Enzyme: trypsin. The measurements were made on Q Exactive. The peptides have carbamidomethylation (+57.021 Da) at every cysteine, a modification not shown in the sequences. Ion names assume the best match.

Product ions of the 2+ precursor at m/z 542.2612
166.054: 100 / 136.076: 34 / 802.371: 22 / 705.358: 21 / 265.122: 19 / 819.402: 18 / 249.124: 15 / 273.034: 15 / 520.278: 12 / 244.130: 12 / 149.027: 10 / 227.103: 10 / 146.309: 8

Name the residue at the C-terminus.
The residue is methionine (M).

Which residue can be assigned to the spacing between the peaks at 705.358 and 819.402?
A gap of 114.044 fits asparagine (N), residue mass 114.043.

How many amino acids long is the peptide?
The peptide has 9 residues.

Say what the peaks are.
136.076,Imm-Y
166.054,y1
227.103,b2-17
244.130,b2
265.122,y2
520.278,b4
705.358,b6
802.371,b7-17
819.402,b7

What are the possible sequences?
KDLYANNVM[Oxidation]
Match probability: 99%

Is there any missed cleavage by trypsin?
It contains 1, located after K1.

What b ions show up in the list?
b2, b4, b6 and b7.

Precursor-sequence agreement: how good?
Error in ppm: +1.1 (calculated m/z 542.2606).

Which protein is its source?
Actin, alpha skeletal muscle (Acta1, P68134), residues 293 to 301.